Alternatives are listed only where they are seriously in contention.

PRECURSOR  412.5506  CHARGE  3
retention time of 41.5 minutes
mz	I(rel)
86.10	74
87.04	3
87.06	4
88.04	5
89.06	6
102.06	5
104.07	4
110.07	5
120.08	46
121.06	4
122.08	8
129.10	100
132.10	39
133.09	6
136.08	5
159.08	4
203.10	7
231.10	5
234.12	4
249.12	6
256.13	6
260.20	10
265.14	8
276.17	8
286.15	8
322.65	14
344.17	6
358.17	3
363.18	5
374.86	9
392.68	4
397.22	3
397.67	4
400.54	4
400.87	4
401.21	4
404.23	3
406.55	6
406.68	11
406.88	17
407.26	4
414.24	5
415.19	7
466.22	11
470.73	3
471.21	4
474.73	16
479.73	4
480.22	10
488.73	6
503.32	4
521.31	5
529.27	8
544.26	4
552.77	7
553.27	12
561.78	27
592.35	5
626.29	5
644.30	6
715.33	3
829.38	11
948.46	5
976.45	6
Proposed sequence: REKDDANFKL
ID confidence: almost certain, 99%
Error: -0.5 ppm
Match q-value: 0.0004
Residues whose order the peaks leave open: R1-E2
Annotated peaks:
86.10 → immonium L/I
87.06 → immonium N
88.04 → immonium D
102.06 → immonium E
120.08 → immonium F
132.10 → y1
256.13 → b4-H2O^2
260.20 → y2
265.14 → b4^2
276.17 → FK internal
286.15 → b2
322.65 → b5^2
358.17 → b6^2
397.22 → b3-NH3
406.55 → p-H2O^3
406.68 → b7-NH3^2
406.88 → p-NH3^3
407.26 → y3
414.24 → b3
415.19 → b7^2
479.73 → b8-H2O^2
480.22 → b8-NH3^2
488.73 → b8^2
521.31 → y4
529.27 → b4
544.26 → b9-NH3^2
552.77 → b9^2
592.35 → y5
626.29 → b5-H2O
644.30 → b5
715.33 → b6
829.38 → b7
948.46 → a8
976.45 → b8

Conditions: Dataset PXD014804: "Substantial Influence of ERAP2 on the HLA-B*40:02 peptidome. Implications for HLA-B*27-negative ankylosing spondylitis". Species sampled: Homo sapiens. Conditions of this sample: strain: HMy2.C1R transfected with HLA-B*40:02; material: B lymphoblastoid cells; extract: HLA class I-bound peptides (W6/32 immunoaffinity, acid elution). The peptides were measured without protease digestion. Mass spectrometer: Q Exactive. Fragmentation method: HCD.